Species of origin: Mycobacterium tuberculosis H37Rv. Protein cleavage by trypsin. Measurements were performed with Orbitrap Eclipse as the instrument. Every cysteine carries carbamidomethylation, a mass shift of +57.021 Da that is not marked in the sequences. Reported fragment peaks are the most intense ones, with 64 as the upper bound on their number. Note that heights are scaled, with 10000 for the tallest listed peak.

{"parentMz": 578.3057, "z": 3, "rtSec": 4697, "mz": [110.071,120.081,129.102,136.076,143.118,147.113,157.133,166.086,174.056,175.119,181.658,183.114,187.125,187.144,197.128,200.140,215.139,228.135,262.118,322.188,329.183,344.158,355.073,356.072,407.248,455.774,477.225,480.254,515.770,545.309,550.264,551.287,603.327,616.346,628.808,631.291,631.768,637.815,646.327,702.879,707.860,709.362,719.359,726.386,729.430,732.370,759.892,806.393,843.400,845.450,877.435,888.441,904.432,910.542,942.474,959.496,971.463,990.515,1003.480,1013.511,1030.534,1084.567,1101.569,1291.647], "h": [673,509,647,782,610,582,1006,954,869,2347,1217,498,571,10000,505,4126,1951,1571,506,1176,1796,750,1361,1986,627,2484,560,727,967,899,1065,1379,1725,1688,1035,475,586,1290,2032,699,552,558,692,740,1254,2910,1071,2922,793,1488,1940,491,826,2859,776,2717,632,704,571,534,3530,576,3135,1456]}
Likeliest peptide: TLNIW[+3.9949]AANLEANKDR (confidence 0.90)
Matched intensity: 55%
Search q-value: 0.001
From protein: S-adenosylmethionine-dependent methyltransferase UmaA (umaA, Q6MX39)
Position in protein: 234-248
Organism: Mycobacterium tuberculosis
Neutral mass: 1731.895 Da
Order not shown by the fragments: T1-L2, A11-D14
What each peak is: 187.14 is a2, 200.14 is int(LN-28), 1030.53 is y9, 1101.57 is y10, 732.37 is y6, 959.50 is y8, 175.12 is y1, 646.33 is y11^2, 215.14 is b2, 329.18 is b3, 603.33 is y5, 228.14 is int(LN), 845.45 is y7, 1291.65 is y11, 551.29 is y10^2, 637.82 is y11-17^2, 759.89 is y13^2, 515.77 is y9^2, 942.47 is y8-17, 480.25 is y8^2, 702.88 is y12^2, 1013.51 is y9-17, 197.13 is b2-18